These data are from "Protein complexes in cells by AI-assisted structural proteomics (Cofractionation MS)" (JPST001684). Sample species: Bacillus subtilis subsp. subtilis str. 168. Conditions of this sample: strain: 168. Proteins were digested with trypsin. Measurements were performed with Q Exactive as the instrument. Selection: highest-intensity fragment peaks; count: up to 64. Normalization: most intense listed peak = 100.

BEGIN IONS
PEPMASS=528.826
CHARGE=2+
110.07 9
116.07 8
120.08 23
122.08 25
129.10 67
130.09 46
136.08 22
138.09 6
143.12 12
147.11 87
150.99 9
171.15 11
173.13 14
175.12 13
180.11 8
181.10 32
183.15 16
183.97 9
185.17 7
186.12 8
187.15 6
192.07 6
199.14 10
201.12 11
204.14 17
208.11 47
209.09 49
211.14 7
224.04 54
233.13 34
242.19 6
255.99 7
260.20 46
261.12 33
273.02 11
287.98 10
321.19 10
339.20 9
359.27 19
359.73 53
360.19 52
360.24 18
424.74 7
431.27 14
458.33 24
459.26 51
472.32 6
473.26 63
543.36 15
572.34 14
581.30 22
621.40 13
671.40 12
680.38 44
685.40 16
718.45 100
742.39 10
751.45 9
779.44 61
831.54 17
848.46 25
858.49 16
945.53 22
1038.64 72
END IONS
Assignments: 129.10: y1-H2O, 130.09: y1-NH3, 136.08: Imm-Y, 147.11: y1, 171.15: int(VV-CO), 183.15: int(PI-CO), 199.14: int(VV), 208.11: b2-H2O, 209.09: b2-NH3, 211.14: int(PI), 233.13: int(PY-CO), 242.19: y2-H2O, 260.20: y2, 261.12: int(PY), 321.19: b3-H2O, 339.20: b3, 359.27: y3, 359.73: y6++, 360.19: int(PYV), 458.33: y4, 459.26: int(PYVV), 572.34: int(PYVVI), 581.30: b5-H2O, 621.40: y5, 680.38: b6-H2O, 718.45: y6, 779.44: b7-H2O, 831.54: y7
Likeliest peptide: QPIPYVVIK (near certain, 99%)
Monoisotopic mass: 1055.6379 Da | Intensity explained: 61% | Backbone bonds with an ion: 7 of 8 | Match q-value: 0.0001 | Protein: Protein YmaB (ymaB, P50619) | Residues: 61-69 | Taxon: Bacillus subtilis | Residues whose order the peaks leave open: Q1-P2